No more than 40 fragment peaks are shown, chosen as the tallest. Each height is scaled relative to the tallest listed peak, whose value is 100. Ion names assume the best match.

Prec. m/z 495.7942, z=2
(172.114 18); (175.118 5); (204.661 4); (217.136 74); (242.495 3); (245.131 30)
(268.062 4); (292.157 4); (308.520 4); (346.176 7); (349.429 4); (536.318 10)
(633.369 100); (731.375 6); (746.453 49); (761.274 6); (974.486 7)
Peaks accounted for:
* 175.118 = y1
* 536.318 = y4
* 633.369 = y5
* 746.453 = y6
* 245.131 = b2
* 217.136 = a2
* 346.176 = PTF internal
Leading candidate: MILPTFLR
Estimated probability: 0.99
Modified residues: none; Calculated monoisotopic mass: 989.5732 Da; Precursor error: +0.6 ppm; Cleavages seen: 4 of 7; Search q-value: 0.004; Measured neutral mass: 989.574 Da; Specificity: one end was not made by the enzyme

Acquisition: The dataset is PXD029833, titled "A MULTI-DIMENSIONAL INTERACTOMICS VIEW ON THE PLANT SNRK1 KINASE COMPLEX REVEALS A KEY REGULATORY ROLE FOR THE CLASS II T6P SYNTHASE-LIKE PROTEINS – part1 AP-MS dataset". Origin (species): Arabidopsis thaliana. The digesting enzyme was trypsin.